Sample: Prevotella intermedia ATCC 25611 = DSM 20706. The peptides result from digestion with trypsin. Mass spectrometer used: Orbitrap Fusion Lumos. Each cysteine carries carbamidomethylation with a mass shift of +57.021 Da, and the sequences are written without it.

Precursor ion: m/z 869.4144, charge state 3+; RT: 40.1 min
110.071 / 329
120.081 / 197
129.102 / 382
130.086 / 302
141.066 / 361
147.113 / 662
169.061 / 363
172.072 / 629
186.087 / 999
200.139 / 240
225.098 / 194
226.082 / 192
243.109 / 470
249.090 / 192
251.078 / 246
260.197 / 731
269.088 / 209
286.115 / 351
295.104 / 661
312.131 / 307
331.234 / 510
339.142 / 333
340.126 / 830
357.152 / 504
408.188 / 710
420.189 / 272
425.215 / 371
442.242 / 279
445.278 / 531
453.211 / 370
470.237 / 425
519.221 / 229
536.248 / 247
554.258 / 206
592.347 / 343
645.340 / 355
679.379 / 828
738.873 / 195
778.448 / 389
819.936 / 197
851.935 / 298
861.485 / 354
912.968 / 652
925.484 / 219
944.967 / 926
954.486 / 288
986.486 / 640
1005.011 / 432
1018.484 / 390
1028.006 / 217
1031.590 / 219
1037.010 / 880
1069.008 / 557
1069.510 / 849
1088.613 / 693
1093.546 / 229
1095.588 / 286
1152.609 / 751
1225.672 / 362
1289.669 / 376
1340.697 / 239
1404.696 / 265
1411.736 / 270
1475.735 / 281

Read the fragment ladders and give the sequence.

With a charge of 3+, the precursor at m/z 869.4144 amounts to 2605.221 Da as a neutral molecule.

The y series goes from the C-terminus, and its starting value is water plus a proton (19.018):
y1 147.113: +128.095 = K
y2 260.197: +113.084 = L/I
y3 331.234: +71.037 = A
y4 445.278: +114.044 = N
y5 592.347: +147.069 = F
y6 679.379: +87.032 = S
y7 778.448: +99.069 = V
y8 925.484: +147.036 = M(+15.99)
y10 1095.588: +170.104 = a mass that would fit A + V, or G + L/I
y11 1152.609: +57.021 = G
y12 1289.669: +137.060 = H
y13 1404.696: +115.027 = D
y14 1475.735: +71.039 = A
Last y ion to whole peptide (MH+): 1130.49 = a gap that this step does not resolve

b-ion ladder, read starting at the N-terminus, from a single proton (1.007):
b2 186.087: +185.080 = a mass that would fit A + N, or G + Q
b3 243.109: +57.022 = G
b4 357.152: +114.043 = N
b5 470.237: +113.085 = L/I

Between the cleavages of b 470.237 and y 1475.735, by the precursor mass: 661.26 = a gap that this step does not resolve

Putting the steps together: {185.080}GNL{661.26}ADHG{170.104}M[+15.9949]VSFNALK. This is not a full sequence. L is written for L/I.

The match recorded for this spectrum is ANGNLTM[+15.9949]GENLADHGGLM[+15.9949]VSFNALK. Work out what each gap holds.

AN weighs 185.080, for the gap of 185.080.
TM[+15.9949]GENL weighs 661.274, for the gap of 661.26.
GL weighs 170.106, for the gap of 170.104.
The peptide's calculated mass is 2605.226 Da.

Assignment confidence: 99%
Peak identities: 186.087 -> b2+, 944.967 -> y18++, 1037.010 -> y20-CH4SO++, 1069.510 -> y20++ iso1, 340.126 -> b4-NH3+, 679.379 -> y6+, 1152.609 -> y11+, 260.197 -> y2+, 1088.613 -> y11-CH4SO+, 147.113 -> y1+, 912.968 -> y18-CH4SO++, 986.486 -> y19-CH4SO++, 172.072 -> NG internal, 1069.008 -> y20++, 445.278 -> y4+, 331.234 -> y3+, 357.152 -> b4+, 243.109 -> b3+, 470.237 -> b5+, 1018.484 -> y19++, 778.448 -> y7+, 129.102 -> y1-H2O+, 1289.669 -> y12+, 453.211 -> b5-NH3+, 169.061 -> b2-NH3+, 1225.672 -> y12-CH4SO+, 645.340 -> y12++, 861.485 -> y8-CH4SO+, 286.115 -> NGN internal, 592.347 -> y5+, 339.142 -> b4-H2O+, 110.071 -> immonium H, 130.086 -> y1-NH3+, 851.935 -> y16++, 1095.588 -> y10+, 1475.735 -> y14+, 442.242 -> a5+, 420.189 -> SFNA internal, 1411.736 -> y14-CH4SO+, 1404.696 -> y13+, 1340.697 -> y13-CH4SO+, 925.484 -> y8+, 1031.590 -> y10-CH4SO+, 554.258 -> b6-NH3+, 819.936 -> y16-CH4SO++, 120.081 -> immonium F, 225.098 -> b3-H2O+, 226.082 -> b3-NH3+, 249.090 -> TM[+15.9949] internal